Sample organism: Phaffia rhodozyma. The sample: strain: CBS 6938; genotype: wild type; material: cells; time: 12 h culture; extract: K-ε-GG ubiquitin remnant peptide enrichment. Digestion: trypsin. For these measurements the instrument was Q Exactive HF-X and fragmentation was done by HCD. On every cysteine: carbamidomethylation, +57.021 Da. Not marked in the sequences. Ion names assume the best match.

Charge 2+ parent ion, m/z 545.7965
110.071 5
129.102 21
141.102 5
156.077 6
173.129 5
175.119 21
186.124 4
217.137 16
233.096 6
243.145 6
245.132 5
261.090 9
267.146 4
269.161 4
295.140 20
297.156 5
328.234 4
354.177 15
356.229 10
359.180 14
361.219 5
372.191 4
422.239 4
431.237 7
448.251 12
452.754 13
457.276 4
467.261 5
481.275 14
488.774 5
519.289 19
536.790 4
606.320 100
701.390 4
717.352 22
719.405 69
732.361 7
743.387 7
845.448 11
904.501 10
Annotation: 175.12 (y1); 361.22 (y3); 448.25 (y4); 519.29 (y5); 606.32 (y6); 719.41 (y7); 481.28 (y8^2); 372.19 (b2); 701.39 (y7-H2O); 354.18 (b2-H2O); 467.26 (b3-H2O); 457.28 (a3); 536.79 (p-H2O^2); 328.23 (internal K[GG]L-CO); 356.23 (internal K[GG]L)
Proposed sequence: [Acetyl]-SK[GG]LSASSVR
Estimated probability: 99%
Error: +0.6 ppm | Matched intensity: 57% | Bonds covered: 7 of 8 | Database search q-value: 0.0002 | Protein match: Ribosomal protein (A0A0F7SE76) | Residues: 2-10 | Species: Phaffia rhodozyma | Precursor neutral mass: 1089.578 Da | Residues whose order the peaks leave open: S7-V8